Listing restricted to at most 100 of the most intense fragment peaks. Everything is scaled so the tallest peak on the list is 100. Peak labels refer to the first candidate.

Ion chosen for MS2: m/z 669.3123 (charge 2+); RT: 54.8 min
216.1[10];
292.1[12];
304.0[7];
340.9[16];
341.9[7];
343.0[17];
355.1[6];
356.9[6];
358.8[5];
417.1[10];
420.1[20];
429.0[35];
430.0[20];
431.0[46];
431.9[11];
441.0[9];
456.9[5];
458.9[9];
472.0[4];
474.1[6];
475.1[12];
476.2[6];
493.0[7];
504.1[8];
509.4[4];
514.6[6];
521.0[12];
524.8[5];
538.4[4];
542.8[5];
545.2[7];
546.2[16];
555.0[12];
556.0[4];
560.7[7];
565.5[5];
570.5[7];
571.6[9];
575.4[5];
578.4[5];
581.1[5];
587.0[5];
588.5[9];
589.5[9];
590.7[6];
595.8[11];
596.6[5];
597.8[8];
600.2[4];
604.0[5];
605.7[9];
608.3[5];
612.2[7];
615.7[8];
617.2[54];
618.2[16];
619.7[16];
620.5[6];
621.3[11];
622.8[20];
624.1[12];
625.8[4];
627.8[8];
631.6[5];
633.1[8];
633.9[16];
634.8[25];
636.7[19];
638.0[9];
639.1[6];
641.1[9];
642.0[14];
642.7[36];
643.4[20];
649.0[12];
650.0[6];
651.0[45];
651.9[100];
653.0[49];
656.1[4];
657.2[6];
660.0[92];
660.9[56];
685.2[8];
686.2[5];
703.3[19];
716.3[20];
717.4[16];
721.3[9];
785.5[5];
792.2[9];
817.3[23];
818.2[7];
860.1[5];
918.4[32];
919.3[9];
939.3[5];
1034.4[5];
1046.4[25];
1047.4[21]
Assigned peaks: 304.0 [y2+ +ER], 417.1 [y3+ +L], 546.2 [y4+ +E], 617.2 [y5+ +A], 716.3 [y6+ +V], 817.3 [y7+ +T], 918.4 [y8+ +T], 1046.4 [y9+ +Q], 292.1 [b2+ +C[Carbamidomethyl]M], 420.1 [b3+ +Q], 521.0 [b4+ +T], 721.3 [b6+ +TV], 792.2 [b7+ +A], 1034.4 [b9+ +EL], 600.2 [y5-NH3+], 504.1 [b4-NH3+], 703.3 [b6-H2O+], 660.0 [precursor-H2O++], 618.2 [y5+ isotope], 818.2 [y7+ isotope], 919.3 [y8+ isotope]
Best candidate: C[Carbamidomethyl]MQTTVAELER (confidence 99%)
Mods: carbamidomethylation on C1
Molecular formula: C53H92N16O20S2
Calculated monoisotopic mass: 1336.6115 Da
Error: -1.1 ppm
Share of listed intensity explained: 29%
Cleavages seen: 8 of 10
Precursor neutral mass: 1336.610 Da
Stretches of unproven order: C1-M2, E10-R11

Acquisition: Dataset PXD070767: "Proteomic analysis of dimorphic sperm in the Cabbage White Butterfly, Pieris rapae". In terms of species, the sample is from Pieris rapae rapae. The study characterizes the sperm proteome of the Cabbage White butterfly, comparing fertilizing eupyrene sperm with anucleate apyrene sperm. Sperm morphs were separated by panning from wild-caught adult males, pooled three males per biological replicate (six per morph), and analyzed label-free with technical replicates. Sperm from ejaculatory duct separated by panning in PBS with protease inhibitor, pelleted; tryptic peptides on 50 cm PepMap C18, 240 min gradient, Orbitrap Fusion Lumos DDA positive mode, CID MS2; label-free quantification in Proteome Discoverer 2.4. Recorded for this sample: health: wild-caught adult male. The protease here was trypsin. Data were collected with CID fragmentation on Orbitrap Fusion Lumos. Fragment m/z values are accurate only to about 0.5.